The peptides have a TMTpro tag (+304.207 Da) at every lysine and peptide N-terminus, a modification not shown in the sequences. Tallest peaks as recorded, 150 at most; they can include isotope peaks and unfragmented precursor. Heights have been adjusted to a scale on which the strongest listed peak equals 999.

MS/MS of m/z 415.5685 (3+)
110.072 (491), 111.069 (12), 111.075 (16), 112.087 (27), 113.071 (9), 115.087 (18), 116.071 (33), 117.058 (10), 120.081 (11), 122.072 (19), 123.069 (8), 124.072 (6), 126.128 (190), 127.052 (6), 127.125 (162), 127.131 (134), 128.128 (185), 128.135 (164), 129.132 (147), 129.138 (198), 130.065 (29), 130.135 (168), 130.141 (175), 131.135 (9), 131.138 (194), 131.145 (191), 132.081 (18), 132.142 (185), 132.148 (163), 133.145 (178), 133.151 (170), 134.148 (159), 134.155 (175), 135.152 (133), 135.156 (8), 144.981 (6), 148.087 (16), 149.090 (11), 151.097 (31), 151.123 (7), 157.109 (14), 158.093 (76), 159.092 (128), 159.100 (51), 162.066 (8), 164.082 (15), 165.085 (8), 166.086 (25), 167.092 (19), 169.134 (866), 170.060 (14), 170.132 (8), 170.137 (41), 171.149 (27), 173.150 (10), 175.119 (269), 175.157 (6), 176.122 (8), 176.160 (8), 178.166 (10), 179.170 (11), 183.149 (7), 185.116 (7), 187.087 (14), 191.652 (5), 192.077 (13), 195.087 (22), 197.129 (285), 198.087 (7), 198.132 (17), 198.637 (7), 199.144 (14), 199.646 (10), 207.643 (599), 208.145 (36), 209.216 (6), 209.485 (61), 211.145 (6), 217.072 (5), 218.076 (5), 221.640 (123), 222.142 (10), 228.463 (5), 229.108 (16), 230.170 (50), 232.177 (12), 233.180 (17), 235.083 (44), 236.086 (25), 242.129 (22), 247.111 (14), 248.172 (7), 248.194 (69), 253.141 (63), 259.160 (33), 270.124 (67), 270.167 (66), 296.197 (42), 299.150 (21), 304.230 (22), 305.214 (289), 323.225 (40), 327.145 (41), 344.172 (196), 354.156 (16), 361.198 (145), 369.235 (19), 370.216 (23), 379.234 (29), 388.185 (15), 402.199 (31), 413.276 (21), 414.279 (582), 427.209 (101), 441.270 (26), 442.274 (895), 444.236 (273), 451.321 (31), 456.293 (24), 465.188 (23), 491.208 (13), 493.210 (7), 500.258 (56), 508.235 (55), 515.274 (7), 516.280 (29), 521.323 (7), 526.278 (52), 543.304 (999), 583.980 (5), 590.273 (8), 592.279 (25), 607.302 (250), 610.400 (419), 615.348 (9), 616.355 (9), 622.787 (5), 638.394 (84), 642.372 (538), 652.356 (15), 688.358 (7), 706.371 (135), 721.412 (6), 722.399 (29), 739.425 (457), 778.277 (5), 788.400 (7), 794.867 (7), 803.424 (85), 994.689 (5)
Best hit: HPVVM[Oxidation]WR
How sure: 99%
Close rivals: -
Elemental formula: C51[13C]7H90N14[15N]2O12S | Calculated monoisotopic mass: 1243.6820 Da | Precursor error: +1.3 ppm | Share of listed intensity explained: 68% | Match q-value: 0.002 | Species: Homo sapiens | Measured neutral mass: 1243.684 Da
Explained peaks:
| m/z | ion |
|---|---|
| 110.07 | immonium H |
| 111.08 | immonium H isotope |
| 112.09 | immonium R-NH3 |
| 126.13 | tag reporter |
| 127.13 | tag reporter |
| 127.13 | tag reporter |
| 128.13 | tag reporter |
| 128.14 | tag reporter |
| 129.13 | tag reporter |
| 129.14 | tag reporter |
| 130.14 | tag reporter |
| 130.14 | tag reporter |
| 131.14 | tag reporter |
| 131.14 | tag reporter |
| 131.15 | tag reporter |
| 132.14 | tag reporter |
| 132.15 | tag reporter |
| 133.15 | tag reporter |
| 133.15 | tag reporter |
| 134.15 | tag reporter |
| 134.16 | tag reporter |
| 135.15 | tag reporter |
| 135.16 | tag reporter |
| 157.11 | y1-H2O |
| 158.09 | y1-NH3 |
| 159.09 | immonium W |
| 175.12 | y1 |
| 176.12 | y1 isotope |
| 221.64 | b1++ |
| 222.14 | b1++ isotope |
| 270.17 | b2++ |
| 296.20 | internal PVV |
| 305.21 | tag ion |
| 344.17 | y2-NH3 |
| 361.20 | y2 |
| 369.24 | b4++ |
| 442.27 | b1 |
| 444.24 | y3-CH4SO |
| 491.21 | y3-NH3 |
| 508.24 | y3 |
| 543.30 | y4-CH4SO |
| 590.27 | y4-NH3 |
| 607.30 | y4 |
| 610.40 | a3 |
| 638.39 | b3 |
| 642.37 | y5-CH4SO |
| 706.37 | y5 |
| 739.43 | y6-CH4SO |
| 803.42 | y6 |

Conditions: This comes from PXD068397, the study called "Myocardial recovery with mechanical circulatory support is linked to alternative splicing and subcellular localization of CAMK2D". The sample was obtained from Homo sapiens. enzyme=trypsin. The mass spectrometer was Q Exactive HF-X. Multiply charged fragments may be listed at their singly charged m/z, since the data were charge-deconvoluted.